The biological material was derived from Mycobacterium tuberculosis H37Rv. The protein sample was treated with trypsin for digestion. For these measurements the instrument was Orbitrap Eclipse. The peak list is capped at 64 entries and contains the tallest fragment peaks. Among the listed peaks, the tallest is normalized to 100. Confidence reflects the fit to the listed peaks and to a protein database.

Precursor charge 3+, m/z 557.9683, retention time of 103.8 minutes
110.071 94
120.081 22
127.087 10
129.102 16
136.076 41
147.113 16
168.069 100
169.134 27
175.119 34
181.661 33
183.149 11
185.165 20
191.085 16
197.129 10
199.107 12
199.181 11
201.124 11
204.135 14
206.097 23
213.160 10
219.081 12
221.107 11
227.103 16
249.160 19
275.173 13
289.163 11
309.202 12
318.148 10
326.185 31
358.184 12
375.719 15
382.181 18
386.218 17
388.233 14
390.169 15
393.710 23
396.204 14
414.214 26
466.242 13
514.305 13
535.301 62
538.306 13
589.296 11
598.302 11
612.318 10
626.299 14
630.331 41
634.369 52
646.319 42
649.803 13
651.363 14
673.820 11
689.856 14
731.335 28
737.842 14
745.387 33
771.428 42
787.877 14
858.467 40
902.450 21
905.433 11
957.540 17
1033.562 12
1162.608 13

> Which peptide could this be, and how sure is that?
#1 M(ox)AVLFHVLVGAQDAGK	99%

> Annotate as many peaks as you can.
110.071 -> imm(H), 646.319 -> y7+, 858.467 -> y9+, 745.387 -> y8+, 120.081 -> imm(F), 957.540 -> y10+, 147.113 -> y1+, 129.102 -> y1-H2O+, 191.085 -> a2+, 204.135 -> y2+, 651.363 -> b6-CH4SO+, 275.173 -> y3+, 514.305 -> b5-CH4SO+, 358.184 -> b6++, 219.081 -> b2+, 589.296 -> y6+, 318.148 -> b3+
Probably co-isolated: YIHPEYVHVFVGGR, 3+, precursor 558.29. Ions: 175.119 -> y1+, 289.163 -> y3+, 388.233 -> y4+, 414.214 -> b3+, 535.301 -> y5+, 634.369 -> y6+, 771.428 -> y7+, 902.450 -> b7+, 1033.562 -> y9+, 1162.608 -> y10+